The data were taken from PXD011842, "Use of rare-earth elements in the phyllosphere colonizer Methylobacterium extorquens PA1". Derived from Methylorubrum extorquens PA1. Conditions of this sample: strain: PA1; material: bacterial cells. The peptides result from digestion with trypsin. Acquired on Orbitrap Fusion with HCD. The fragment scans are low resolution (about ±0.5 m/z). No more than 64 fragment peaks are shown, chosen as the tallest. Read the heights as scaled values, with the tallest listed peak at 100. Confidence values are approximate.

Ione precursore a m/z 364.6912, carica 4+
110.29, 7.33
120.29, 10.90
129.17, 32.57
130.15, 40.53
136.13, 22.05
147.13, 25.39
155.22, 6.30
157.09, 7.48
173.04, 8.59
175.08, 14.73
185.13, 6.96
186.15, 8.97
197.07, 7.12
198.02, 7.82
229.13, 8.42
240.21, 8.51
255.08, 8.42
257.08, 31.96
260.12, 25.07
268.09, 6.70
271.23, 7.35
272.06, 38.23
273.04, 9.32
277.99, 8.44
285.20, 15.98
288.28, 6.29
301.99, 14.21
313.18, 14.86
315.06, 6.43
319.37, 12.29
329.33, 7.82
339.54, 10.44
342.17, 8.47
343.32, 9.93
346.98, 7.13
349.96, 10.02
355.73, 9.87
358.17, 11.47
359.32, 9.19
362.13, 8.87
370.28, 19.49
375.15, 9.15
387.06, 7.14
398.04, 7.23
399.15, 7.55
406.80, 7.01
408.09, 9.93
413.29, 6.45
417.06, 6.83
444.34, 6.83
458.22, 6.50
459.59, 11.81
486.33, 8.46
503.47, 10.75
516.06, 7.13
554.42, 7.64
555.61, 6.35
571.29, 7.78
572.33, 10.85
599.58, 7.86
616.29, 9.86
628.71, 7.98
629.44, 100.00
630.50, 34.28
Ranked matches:
1. QGAINAAFGAGEPPR (prob. 80%)
2. MRAMPAPQKDGPR via the M+1 peak (prob. 5%)
Identified fragments (top candidate): 129.17 -> b3++; 157.09 -> y1-H2O; 175.08 -> y1; 186.15 -> b2; 229.13 -> a3; 255.08 -> y2-NH3; 257.08 -> b3; 272.06 -> y2; 342.17 -> y7++ or a4; 370.28 -> b4